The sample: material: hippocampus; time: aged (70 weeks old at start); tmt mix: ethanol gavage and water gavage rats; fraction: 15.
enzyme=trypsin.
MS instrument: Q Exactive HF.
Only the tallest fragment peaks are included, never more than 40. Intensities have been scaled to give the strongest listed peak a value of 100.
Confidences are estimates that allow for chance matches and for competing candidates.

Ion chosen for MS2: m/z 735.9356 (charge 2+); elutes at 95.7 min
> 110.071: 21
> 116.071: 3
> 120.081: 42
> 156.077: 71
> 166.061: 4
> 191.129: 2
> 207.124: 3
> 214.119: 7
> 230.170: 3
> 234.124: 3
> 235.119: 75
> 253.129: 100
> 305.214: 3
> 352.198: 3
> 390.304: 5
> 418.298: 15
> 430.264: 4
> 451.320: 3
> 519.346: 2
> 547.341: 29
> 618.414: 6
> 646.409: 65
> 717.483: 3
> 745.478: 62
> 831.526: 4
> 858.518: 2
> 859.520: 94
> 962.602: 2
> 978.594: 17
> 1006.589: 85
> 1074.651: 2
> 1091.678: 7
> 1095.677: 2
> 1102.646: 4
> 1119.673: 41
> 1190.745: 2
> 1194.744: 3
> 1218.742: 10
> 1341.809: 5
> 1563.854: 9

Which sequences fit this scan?
#1 [TMTpro]-IEVVNFLVPH (99%)

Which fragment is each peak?
253.129 [y2], 859.520 [b5], 1006.589 [b6], 235.119 [y2-H2O], 156.077 [y1], 646.409 [b3], 745.478 [b4], 120.081 [imm. F], 1119.673 [b7], 547.341 [b2], 110.071 [imm. H], 978.594 [a6], 418.298 [b1], 1218.742 [b8], 1091.678 [a7], 214.119 [internal VN], 618.414 [a3], 390.304 [a1], 831.526 [a5], 1102.646 [b7-NH3], 305.214 [whole tag], 717.483 [a4], 352.198 [y3], 1190.745 [a8], 519.346 [a2]